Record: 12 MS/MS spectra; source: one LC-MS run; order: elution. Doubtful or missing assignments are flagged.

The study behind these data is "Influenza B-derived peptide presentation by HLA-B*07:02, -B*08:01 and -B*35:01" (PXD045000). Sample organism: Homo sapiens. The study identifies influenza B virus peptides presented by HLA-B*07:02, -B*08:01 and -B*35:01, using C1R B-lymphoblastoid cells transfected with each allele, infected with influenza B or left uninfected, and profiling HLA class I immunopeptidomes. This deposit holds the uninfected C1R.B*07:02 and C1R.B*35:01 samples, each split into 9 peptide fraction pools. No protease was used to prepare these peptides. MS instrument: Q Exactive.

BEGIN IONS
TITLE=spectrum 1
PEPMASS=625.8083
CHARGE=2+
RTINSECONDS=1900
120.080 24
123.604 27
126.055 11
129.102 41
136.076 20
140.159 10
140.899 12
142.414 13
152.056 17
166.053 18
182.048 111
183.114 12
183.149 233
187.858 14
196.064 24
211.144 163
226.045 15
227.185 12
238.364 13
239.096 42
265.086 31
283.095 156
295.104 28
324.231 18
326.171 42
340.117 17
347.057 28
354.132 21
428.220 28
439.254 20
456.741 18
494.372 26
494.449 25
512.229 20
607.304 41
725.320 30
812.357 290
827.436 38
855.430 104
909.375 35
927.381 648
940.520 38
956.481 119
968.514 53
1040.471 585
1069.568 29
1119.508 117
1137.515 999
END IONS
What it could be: unidentified

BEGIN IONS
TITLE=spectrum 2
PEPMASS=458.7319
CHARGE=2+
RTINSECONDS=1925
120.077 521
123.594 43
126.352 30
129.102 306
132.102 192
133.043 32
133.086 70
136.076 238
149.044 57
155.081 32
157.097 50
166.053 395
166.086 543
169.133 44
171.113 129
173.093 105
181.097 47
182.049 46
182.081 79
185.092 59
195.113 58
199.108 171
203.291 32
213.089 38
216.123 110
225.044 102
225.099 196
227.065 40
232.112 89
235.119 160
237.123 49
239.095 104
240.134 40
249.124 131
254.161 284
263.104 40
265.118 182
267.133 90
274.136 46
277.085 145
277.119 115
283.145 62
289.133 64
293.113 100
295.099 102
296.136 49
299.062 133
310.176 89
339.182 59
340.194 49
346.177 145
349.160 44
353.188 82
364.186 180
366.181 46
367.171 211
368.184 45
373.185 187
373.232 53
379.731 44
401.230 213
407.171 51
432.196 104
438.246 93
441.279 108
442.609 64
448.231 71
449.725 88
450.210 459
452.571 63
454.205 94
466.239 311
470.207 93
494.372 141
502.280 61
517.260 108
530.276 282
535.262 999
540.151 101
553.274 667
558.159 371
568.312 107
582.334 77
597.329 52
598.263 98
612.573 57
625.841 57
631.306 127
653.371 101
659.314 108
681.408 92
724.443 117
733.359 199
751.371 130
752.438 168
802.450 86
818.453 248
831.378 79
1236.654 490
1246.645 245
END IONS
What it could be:
- HSAAVSPTF, probability 0.98
Assignments: 535.262 = b_6-H2O; 553.274 = b_6; 166.086 = y_1; 450.210 = precursor-NH3²⁺; 466.239 = b_5; 367.171 = b_4; 733.359 = b_8-H2O; 225.099 = b_2; 364.186 = y_3; 346.177 = y_3-H2O; 249.124 = y_2-H2O; 751.371 = b_8; 438.246 = a_5; 267.133 = y_2; 449.725 = precursor-H2O²⁺; 448.231 = b_5-H2O; 296.136 = b_3; 349.160 = b_4-H2O

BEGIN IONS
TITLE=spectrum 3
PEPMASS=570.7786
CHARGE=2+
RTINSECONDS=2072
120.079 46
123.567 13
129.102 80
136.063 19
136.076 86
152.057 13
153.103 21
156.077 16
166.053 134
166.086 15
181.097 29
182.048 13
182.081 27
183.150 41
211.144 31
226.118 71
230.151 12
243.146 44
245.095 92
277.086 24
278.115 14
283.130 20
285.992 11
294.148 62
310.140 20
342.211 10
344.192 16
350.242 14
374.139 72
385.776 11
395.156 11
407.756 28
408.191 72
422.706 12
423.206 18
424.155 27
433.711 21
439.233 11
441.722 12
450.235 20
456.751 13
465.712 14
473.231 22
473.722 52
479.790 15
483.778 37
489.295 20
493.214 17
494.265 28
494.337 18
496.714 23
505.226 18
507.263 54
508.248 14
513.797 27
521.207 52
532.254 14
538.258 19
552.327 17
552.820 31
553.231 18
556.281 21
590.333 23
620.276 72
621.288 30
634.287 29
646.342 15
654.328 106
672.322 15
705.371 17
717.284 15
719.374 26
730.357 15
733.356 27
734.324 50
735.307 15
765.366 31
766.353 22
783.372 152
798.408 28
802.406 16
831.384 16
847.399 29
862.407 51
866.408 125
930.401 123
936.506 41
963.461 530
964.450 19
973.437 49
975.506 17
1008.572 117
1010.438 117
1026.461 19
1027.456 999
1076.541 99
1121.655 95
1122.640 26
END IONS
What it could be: unassigned

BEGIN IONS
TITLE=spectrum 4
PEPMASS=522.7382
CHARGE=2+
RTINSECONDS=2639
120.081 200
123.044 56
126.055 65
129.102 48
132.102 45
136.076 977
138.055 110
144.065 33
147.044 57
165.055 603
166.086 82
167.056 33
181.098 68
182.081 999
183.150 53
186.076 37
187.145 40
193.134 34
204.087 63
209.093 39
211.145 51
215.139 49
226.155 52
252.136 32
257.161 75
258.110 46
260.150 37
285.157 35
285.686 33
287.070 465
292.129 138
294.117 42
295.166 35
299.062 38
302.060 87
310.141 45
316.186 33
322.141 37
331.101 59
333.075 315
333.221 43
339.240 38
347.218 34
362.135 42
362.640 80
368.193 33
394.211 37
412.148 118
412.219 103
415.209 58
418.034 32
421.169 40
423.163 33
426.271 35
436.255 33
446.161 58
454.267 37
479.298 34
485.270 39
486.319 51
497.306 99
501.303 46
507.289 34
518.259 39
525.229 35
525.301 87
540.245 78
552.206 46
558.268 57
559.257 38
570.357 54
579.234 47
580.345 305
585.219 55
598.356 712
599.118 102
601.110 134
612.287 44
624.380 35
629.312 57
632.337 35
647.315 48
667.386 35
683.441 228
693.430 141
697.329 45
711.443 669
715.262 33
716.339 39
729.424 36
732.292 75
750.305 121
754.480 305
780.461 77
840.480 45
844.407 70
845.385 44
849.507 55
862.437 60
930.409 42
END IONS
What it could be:
- SAYQEGGGLY, probability 0.50
Assignments: 182.081 = y_1; 136.076 = immonium Y; 750.305 = b_8; 732.292 = b_8-H2O; 579.234 = b_5; 845.385 = b_9-H2O; 421.169 = YQE internal; 322.141 = b_3; 295.166 = y_2; 285.157 = GGGL internal

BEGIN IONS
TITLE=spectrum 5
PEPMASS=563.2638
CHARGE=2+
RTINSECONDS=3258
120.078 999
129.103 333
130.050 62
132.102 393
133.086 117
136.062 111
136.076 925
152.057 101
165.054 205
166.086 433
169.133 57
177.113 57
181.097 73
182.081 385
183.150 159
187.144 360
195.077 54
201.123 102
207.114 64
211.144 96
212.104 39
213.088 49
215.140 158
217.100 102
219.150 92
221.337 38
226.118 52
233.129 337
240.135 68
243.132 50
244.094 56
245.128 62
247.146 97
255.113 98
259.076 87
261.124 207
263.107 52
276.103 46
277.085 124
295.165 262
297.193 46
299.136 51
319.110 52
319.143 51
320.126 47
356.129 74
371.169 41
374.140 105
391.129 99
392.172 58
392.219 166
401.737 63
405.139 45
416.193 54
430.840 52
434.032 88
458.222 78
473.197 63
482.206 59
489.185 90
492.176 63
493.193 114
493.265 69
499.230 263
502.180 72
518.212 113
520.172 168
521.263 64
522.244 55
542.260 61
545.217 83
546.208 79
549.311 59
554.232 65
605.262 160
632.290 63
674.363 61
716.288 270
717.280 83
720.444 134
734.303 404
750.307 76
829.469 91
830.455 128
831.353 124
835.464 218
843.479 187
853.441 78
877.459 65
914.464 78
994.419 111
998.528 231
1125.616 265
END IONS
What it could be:
- TLDQM(+15.99)EPYL, probability 0.95
Assignments: 136.076 = immonium Y; 734.303 = b_6; 132.102 = y_1; 187.144 = a_2; 716.288 = b_6-H2O; 295.165 = y_2; 520.172 = DQM(+15.99)E internal; 392.219 = y_3; 605.262 = b_5; 215.140 = b_2; 831.353 = b_7; 994.419 = b_8; 374.140 = M(+15.99)EP internal; 391.129 = DQM(+15.99) internal; 717.280 = b_6-NH3; 458.222 = b_4; 356.129 = M(+15.99)EP-H2O internal; 521.263 = y_4

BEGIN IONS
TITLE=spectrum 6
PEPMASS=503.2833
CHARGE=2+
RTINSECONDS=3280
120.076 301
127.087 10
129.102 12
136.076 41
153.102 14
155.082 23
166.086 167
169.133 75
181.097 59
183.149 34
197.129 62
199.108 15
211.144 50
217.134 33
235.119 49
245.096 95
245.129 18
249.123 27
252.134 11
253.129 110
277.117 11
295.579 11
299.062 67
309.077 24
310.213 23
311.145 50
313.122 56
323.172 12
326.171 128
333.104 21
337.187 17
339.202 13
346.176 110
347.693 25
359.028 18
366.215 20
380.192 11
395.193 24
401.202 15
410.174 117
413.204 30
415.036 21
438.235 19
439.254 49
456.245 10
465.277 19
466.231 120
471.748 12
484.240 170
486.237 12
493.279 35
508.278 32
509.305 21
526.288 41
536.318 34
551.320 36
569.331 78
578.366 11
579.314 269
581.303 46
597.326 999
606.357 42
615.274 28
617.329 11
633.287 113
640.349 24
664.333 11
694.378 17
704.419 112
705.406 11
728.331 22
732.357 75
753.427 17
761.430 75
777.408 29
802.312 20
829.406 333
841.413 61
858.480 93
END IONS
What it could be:
- FPGPAGILPH, probability 0.90
Assignments: 704.419 = y_7; 253.129 = y_2; 858.480 = y_9; 761.430 = y_8; 235.119 = y_2-H2O; 536.318 = y_5; 217.134 = a_2; 640.349 = b_7; 366.215 = y_3; 245.129 = b_2; 753.427 = b_8

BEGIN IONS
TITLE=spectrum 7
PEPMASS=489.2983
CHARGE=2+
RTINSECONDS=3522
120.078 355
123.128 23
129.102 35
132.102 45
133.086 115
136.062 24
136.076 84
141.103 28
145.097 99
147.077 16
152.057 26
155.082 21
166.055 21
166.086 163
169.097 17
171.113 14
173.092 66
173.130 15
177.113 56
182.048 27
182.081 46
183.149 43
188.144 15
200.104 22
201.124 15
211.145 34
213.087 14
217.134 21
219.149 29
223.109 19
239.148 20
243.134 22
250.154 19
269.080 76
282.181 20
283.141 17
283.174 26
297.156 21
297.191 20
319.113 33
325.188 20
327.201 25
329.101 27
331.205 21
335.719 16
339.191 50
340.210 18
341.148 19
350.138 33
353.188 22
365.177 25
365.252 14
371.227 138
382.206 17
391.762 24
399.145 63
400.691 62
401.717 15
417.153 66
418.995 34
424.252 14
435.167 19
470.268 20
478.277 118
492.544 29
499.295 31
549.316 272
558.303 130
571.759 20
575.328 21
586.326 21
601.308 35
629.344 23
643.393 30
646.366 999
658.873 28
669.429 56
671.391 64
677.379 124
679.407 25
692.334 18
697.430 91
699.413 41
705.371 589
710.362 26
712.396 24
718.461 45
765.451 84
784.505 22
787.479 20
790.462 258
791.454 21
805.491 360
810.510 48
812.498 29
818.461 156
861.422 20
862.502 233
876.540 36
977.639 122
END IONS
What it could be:
- TASGLRIIF, probability 0.90
Assignments: 805.491 = y_7; 166.086 = y_1; 145.097 = a_2; 173.092 = b_2; 718.461 = y_6; 699.413 = b_7; 812.498 = b_8; 784.505 = a_8; 586.326 = b_6; 155.082 = b_2-H2O; 787.479 = y_7-H2O

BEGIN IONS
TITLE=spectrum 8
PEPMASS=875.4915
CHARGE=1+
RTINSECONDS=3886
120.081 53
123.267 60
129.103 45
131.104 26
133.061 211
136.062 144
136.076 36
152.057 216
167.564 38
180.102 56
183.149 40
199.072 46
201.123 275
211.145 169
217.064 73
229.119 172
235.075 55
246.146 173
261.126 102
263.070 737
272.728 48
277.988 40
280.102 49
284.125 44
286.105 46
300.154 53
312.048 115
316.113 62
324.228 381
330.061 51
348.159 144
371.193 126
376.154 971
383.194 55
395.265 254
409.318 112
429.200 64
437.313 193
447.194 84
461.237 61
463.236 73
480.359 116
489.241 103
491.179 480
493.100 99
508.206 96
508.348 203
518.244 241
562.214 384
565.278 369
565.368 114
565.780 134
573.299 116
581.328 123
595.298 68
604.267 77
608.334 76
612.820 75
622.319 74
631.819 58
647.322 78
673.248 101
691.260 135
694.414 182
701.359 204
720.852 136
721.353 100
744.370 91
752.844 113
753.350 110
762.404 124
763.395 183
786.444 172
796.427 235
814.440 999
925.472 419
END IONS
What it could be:
- IPLLAGEY, probability 0.90
Assignments: 324.228 = b_3; 508.348 = b_5; 437.313 = b_4; 694.414 = b_7; 211.145 = b_2; 762.404 = y_7; 565.368 = b_6; 409.318 = a_4; 183.149 = a_2; 136.076 = immonium Y

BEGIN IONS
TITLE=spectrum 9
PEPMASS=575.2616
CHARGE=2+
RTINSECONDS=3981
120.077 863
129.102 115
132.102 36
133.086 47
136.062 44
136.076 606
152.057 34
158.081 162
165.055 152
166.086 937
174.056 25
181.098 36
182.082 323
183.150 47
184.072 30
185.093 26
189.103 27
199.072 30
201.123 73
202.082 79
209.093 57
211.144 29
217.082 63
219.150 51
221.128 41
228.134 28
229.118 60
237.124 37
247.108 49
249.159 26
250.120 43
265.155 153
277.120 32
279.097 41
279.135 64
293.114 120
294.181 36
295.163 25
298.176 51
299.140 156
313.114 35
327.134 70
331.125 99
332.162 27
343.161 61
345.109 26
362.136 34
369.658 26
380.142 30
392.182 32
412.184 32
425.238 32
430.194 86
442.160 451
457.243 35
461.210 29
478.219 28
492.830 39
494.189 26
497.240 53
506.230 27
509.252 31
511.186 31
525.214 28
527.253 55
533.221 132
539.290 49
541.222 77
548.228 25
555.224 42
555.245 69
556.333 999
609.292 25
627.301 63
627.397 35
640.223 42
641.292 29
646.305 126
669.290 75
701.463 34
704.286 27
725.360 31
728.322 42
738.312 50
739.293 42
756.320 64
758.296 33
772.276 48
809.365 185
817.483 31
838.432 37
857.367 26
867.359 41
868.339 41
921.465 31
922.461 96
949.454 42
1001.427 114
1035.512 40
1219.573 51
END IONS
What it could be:
- YYDINSEVF, probability 0.98
Assignments: 166.086 = y_1; 136.076 = immonium Y; 442.160 = b_3; 299.140 = a_2; 265.155 = y_2; 331.125 = NSE internal; 430.194 = DINS internal; 669.290 = b_5; 327.134 = b_2; 555.245 = b_4; 756.320 = b_6; 343.161 = DIN internal; 527.253 = a_4; 738.312 = b_6-H2O; 728.322 = a_6; 739.293 = b_6-NH3; 868.339 = b_7-NH3; 867.359 = b_7-H2O; 313.114 = NSE-H2O internal; 392.182 = YDI internal; 641.292 = a_5

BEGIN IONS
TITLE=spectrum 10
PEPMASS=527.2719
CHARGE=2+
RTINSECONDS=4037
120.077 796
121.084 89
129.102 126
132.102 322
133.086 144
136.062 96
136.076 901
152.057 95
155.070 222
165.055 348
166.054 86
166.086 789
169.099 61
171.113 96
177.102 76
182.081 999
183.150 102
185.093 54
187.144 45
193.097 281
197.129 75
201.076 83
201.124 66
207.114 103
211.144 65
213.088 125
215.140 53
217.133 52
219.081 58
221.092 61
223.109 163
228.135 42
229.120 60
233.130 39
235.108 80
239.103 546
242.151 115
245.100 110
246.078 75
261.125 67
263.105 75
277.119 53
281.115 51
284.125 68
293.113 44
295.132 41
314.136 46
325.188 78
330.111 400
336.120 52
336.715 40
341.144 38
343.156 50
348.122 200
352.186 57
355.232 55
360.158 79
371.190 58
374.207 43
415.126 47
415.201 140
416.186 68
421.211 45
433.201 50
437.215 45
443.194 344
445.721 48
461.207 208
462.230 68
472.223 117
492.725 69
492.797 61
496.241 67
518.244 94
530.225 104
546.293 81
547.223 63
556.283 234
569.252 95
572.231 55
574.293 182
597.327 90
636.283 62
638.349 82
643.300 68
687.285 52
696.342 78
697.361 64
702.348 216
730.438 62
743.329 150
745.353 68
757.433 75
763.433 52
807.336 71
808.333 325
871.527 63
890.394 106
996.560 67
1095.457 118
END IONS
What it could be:
- EAM(+15.99)LLQLGY, probability 0.98
Assignments: 182.081 = y_1; 136.076 = immonium Y; 239.103 = y_2; 330.111 = b_3-H2O; 443.194 = b_4-H2O; 556.283 = b_5-H2O; 702.348 = b_6; 461.207 = b_4; 348.122 = b_3; 574.293 = b_5; 638.349 = b_6-CH4SO; 546.293 = a_5; 284.125 = b_3-CH4SO; 221.092 = y_2-H2O; 352.186 = y_3; 355.232 = LLQ internal

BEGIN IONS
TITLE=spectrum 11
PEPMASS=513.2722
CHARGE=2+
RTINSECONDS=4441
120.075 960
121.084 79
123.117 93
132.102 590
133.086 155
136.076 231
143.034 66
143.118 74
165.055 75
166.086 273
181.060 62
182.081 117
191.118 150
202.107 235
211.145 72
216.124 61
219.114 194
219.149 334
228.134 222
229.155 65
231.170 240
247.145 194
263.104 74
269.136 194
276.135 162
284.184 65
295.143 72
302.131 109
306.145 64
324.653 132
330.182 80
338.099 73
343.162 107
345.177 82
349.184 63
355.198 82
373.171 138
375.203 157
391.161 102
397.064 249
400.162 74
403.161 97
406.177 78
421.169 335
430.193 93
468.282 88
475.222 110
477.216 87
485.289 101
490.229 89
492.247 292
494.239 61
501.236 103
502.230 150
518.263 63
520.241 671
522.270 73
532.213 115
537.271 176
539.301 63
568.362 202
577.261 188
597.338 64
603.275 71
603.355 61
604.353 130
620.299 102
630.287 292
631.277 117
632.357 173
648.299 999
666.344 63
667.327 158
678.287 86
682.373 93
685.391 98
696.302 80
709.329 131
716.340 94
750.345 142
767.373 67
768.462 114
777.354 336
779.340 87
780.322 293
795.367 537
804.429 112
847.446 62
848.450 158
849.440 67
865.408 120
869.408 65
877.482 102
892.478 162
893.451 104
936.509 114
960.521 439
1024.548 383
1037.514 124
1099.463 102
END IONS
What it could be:
- FASDVQFVL, probability 0.98
Assignments: 648.299 = b_6; 520.241 = b_5; 132.102 = y_1; 795.367 = b_7; 777.354 = b_7-H2O; 421.169 = b_4; 630.287 = b_6-H2O; 492.247 = a_5; 231.170 = y_2; 219.114 = b_2; 375.203 = VQF internal; 502.230 = b_5-H2O; 191.118 = a_2; 373.171 = ASDV internal; 631.277 = b_6-NH3; 343.162 = DVQ internal; 620.299 = a_6; 403.161 = b_4-H2O; 430.193 = SDVQ internal; 490.229 = DVQF internal; 767.373 = a_7; 306.145 = b_3

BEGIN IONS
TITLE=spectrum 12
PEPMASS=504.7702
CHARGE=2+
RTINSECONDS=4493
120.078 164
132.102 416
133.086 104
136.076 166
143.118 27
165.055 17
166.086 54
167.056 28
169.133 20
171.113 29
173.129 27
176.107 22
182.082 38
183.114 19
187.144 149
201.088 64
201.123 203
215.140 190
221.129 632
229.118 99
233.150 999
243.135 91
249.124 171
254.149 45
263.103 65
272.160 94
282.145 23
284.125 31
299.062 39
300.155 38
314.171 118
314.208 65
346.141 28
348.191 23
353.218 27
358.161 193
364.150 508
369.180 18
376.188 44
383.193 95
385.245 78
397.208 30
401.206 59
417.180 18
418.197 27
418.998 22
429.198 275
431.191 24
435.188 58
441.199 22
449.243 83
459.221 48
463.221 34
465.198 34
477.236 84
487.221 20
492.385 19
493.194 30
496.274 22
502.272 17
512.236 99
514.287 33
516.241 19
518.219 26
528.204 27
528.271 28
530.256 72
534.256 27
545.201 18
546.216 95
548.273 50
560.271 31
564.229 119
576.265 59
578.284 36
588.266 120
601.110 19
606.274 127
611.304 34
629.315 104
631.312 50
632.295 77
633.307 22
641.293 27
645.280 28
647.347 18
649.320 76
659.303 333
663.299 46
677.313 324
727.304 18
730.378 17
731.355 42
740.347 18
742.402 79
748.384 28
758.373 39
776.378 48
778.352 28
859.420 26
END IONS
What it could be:
- TFDIEAVTL, probability 0.98
Assignments: 233.150 = y_2; 221.129 = a_2; 364.150 = b_3; 132.102 = y_1; 659.303 = b_6-H2O; 677.313 = b_6; 429.198 = DIEA internal; 201.123 = VT internal; 358.161 = DIE internal; 215.140 = y_2-H2O; 249.124 = b_2; 606.274 = b_5; 588.266 = b_5-H2O; 314.171 = IEA internal; 229.118 = DI internal; 272.160 = AVT internal; 243.135 = IE internal; 477.236 = b_4; 449.243 = a_4; 742.402 = y_7-H2O; 385.245 = y_4-H2O; 649.320 = a_6; 263.103 = FD internal; 314.208 = y_3-H2O; 201.088 = EA internal; 401.206 = EAVT internal; 459.221 = b_4-H2O; 776.378 = b_7; 254.149 = AVT-H2O internal; 376.188 = FDI internal; 758.373 = b_7-H2O; 300.155 = EAV internal; 578.284 = a_5; 514.287 = y_5-H2O; 171.113 = AV internal; 748.384 = a_7; 346.141 = b_3-H2O; 143.118 = AV-CO internal; 173.129 = VT-CO internal; 859.420 = b_8-H2O; 282.145 = EAV-H2O internal; 183.114 = VT-H2O internal